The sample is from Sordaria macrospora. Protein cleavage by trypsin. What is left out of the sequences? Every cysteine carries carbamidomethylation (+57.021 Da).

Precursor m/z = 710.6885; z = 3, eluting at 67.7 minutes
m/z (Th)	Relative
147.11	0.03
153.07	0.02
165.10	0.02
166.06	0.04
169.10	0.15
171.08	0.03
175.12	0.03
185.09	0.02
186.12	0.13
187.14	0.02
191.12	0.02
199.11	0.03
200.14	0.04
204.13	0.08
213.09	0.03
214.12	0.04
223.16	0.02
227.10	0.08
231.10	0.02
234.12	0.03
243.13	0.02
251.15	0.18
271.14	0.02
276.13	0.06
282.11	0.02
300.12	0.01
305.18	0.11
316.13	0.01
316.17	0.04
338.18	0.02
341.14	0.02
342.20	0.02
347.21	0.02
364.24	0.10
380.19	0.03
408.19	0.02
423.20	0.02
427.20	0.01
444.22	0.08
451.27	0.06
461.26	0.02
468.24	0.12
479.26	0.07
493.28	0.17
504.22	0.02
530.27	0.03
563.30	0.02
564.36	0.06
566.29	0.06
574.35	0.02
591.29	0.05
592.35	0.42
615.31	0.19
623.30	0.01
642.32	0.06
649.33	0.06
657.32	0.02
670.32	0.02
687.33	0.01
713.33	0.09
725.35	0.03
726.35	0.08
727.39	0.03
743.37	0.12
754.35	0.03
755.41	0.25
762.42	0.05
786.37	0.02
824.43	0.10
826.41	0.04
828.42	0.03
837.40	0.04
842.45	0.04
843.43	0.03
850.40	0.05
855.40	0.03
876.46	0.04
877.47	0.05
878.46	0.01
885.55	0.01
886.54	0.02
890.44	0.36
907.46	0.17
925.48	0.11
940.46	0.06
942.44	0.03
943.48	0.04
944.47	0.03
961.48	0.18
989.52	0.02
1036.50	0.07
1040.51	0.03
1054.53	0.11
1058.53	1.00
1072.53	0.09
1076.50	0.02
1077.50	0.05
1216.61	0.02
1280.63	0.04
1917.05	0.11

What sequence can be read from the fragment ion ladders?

Precursor record: m/z 710.6885 | charge 3+ | neutral mass 2129.044 Da.

y ladder, starting at 19.018 for water plus a proton, read from the C-terminus:
y1 147.11: +128.09 = K
y2 204.13: +57.02 = G
y3 305.18: +101.05 = T
y4 468.24: +163.06 = Y
y5 615.31: +147.07 = F
y6 743.37: +128.06 = Q
y7 890.44: +147.07 = F
y8 961.48: +71.04 = A
y9 1058.53: +97.05 = P
From the last y ion to the whole peptide (MH+): 1071.52 = a stretch of undetermined residues

Starting from a proton (1.007), the b series reads from the N-terminus:
b2 251.15: +250.14 = possibly H + L/I
b3 364.24: +113.09 = L/I
b4 493.28: +129.04 = E
b5 592.35: +99.07 = V
b6 755.41: +163.06 = Y
b7 842.45: +87.04 = S
b8 943.48: +101.03 = T
b9 1072.53: +129.05 = E

What the steps support is {250.14}LEVYSTEPAFQFYTGK; they leave the rest open. Mass does not tell L from I, so L stands for either.

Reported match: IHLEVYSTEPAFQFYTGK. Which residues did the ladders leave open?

IH weighs 250.143, for the gap of 250.14.
Whole peptide: calculated 2129.047 Da, measured 2129.044.

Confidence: 99%
Ions assigned:
y1: 147.11
y2: 204.13
y3: 305.18
y4: 468.24
y5: 615.31
y6: 743.37
y7: 890.44
y8: 961.48
y9: 1058.53
y16²⁺: 940.46
b2: 251.15
b3: 364.24
b4: 493.28
b5: 592.35
b6: 755.41
b7: 842.45
b8: 943.48
b9: 1072.53
y2-H2O: 186.12
y6-NH3: 726.35
b7-H2O: 824.43
b8-H2O: 925.48
b9-H2O: 1054.53
a2: 223.16
internal PA: 169.10
internal EP-CO: 199.11
internal TE-H2O: 213.09
internal EP: 227.10
internal TE: 231.10
internal LE: 243.13
internal FQ: 276.13
internal PAF: 316.17
internal LEV: 342.20
internal HLE: 380.19
internal FQF: 423.20
internal PAFQ: 444.22
internal HLEV: 479.26
internal PAFQF: 591.29
internal PAFQFY: 754.35
Probably co-isolated: AKFPENYPELNLM(ox)DLYR (3+), giving y1 175.12, b2 200.14, y2 338.18, b3 347.21, y3 451.27, y4 566.29, y5 713.33, y6 826.41, b9 1076.50